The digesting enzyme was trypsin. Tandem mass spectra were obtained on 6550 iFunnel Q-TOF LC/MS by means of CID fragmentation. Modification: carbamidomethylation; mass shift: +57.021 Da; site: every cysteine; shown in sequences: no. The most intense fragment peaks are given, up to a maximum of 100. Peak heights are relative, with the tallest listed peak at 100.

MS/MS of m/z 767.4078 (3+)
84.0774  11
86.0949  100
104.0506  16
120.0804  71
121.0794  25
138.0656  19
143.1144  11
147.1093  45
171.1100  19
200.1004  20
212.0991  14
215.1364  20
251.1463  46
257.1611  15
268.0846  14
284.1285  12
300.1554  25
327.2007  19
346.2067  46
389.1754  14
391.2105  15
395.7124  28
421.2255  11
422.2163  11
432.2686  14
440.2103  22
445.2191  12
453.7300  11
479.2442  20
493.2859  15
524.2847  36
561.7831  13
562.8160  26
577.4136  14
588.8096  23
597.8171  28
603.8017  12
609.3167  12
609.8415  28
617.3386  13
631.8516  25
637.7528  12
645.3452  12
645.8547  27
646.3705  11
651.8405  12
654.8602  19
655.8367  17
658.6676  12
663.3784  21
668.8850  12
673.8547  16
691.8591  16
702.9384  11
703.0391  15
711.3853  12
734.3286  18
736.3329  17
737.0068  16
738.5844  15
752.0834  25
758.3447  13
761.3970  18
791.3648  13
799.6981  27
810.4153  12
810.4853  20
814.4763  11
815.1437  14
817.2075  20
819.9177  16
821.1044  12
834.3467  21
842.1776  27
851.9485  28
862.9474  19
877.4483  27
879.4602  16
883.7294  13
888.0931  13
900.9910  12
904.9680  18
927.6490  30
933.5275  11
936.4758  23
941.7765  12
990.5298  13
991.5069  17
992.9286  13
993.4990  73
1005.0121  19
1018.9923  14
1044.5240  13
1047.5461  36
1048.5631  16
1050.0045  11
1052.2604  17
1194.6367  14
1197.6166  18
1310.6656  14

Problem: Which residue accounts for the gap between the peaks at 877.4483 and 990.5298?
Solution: gap=113.0815; residue=leucine or isoleucine (L/I); residue mass=113.0841

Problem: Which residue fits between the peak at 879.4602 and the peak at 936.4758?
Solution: The spacing comes out at 57.0156. That corresponds to glycine (G), residue mass 57.0215.

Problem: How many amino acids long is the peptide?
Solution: 22 residues.

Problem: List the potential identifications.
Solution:
1. LHNPNSTLLGFLGGSEGLFAQK (99%)

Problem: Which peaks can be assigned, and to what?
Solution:
* 346.2067 = y3 +AQK
* 493.2859 = y4 +F
* 663.3784 = y6 +GL
* 879.4602 = y8 +SE
* 936.4758 = y9 +G
* 993.4990 = y10 +G
* 1310.6656 = y13 +GFL
* 655.8367 = y13 2+
* 862.9474 = y17 2+
* 251.1463 = b2 +LH
* 877.4483 = b8
* 990.5298 = b9 +L
* 1047.5461 = b10 +G
* 524.2847 = b10 2+
* 1194.6367 = b11 +F
* 597.8171 = b11 2+
* 711.3853 = b14 2+ +LGG
* 257.1611 = y2-H2O
* 445.2191 = b4-NH3
* 588.8096 = b11-H2O 2+
* 645.3452 = b12-H2O 2+
* 645.8547 = b12-NH3 2+
* 673.8547 = b13-H2O 2+
* 810.4153 = b16-H2O 2+
* 1005.0121 = b20-NH3 2+
* 761.3970 = p-H2O 3+
* 300.1554 = internal-EGL
* 86.0949 = immonium L/I
* 120.0804 = immonium F

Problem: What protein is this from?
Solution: Pyrophosphate--fructose 6-phosphate 1-phosphotransferase subunit alpha (PFP-ALPHA, W9QWQ4, Morus notabilis), residues 114 to 135.

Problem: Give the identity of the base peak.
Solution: The ion immonium L/I gives the peak at m/z 86.0949; it corresponds to the immonium ion of leucine or isoleucine.

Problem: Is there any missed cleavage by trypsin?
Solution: No missed cleavages.

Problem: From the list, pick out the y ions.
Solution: y3, y4, y6, y8, y9, y10, y13 and y17.